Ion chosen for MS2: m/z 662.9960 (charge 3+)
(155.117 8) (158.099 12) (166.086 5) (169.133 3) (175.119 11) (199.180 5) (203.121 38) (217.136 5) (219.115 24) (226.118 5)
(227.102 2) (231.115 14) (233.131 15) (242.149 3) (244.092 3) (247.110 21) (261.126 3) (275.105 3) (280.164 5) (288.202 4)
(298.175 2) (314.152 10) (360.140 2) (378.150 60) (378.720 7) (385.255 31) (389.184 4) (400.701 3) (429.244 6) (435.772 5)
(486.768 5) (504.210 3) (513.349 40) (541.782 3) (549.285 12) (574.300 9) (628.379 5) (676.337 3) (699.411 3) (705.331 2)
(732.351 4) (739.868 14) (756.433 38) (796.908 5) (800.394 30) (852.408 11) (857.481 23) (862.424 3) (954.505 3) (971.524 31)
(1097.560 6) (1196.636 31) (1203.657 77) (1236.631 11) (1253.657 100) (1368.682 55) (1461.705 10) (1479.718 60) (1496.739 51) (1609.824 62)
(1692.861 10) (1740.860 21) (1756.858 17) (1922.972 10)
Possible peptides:
1. M(ox)VMIQDGPQNTGADKPLR: 0.65
2. MVM(ox)IQDGPQNTGADKPLR: 0.30
Too few site-determining ions to place the modification firmly.
Observed mass: 1985.966 Da
Labelled peaks, taking the likeliest candidate:
(155.117 8)[?] (158.099 12)[?] (166.086 5)[?] (169.133 3)[?] (175.119 11)[y1] (199.180 5)[?] (203.121 38)[int(VM-CO)] (217.136 5)[?] (219.115 24)[a2] (226.118 5)[int(PQ)]
(227.102 2)[?] (231.115 14)[int(VM)] (233.131 15)[?] (242.149 3)[int(IQ)] (244.092 3)[int(QD)] (247.110 21)[b2] (261.126 3)[?] (275.105 3)[?] (280.164 5)[?] (288.202 4)[y2]
(298.175 2)[?] (314.152 10)[b3-CH4SO] (360.140 2)[b3-H2O] (378.150 60)[b3] (378.720 7)[y7(2+)] (385.255 31)[y3] (389.184 4)[?] (400.701 3)[?] (429.244 6)[y8(2+)] (435.772 5)[?]
(486.768 5)[?] (504.210 3)[?] (513.349 40)[y4] (541.782 3)[y10-NH3(2+)] (549.285 12)[?] (574.300 9)[?] (628.379 5)[y5] (676.337 3)[y13-NH3(2+)] (699.411 3)[y6] (705.331 2)[?]
(732.351 4)[?] (739.868 14)[y14-H2O(2+)] (756.433 38)[y7] (796.908 5)[y15-NH3(2+)] (800.394 30)[?] (852.408 11)[?] (857.481 23)[y8] (862.424 3)[y16-NH3(2+)] (954.505 3)[y9-NH3] (971.524 31)[y9]
(1097.560 6)[?] (1196.636 31)[y11] (1203.657 77)[?] (1236.631 11)[y12-NH3] (1253.657 100)[y12] (1368.682 55)[y13] (1461.705 10)[?] (1479.718 60)[y14-NH3] (1496.739 51)[y14] (1609.824 62)[y15]
(1692.861 10)[?] (1740.860 21)[y16] (1756.858 17)[?] (1922.972 10)[?]

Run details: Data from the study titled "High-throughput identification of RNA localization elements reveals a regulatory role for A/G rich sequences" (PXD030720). Derived from Mus musculus. Sample conditions: material: RNA pull-down eluate from differentiated neuronal cell lysate; extract: desthiobiotinylated RNA affinity purification. enzyme=trypsin. Instrument | Q Exactive HF. These are deconvoluted peaks, so an ion of higher charge, the precursor included, can appear at its 1+ m/z.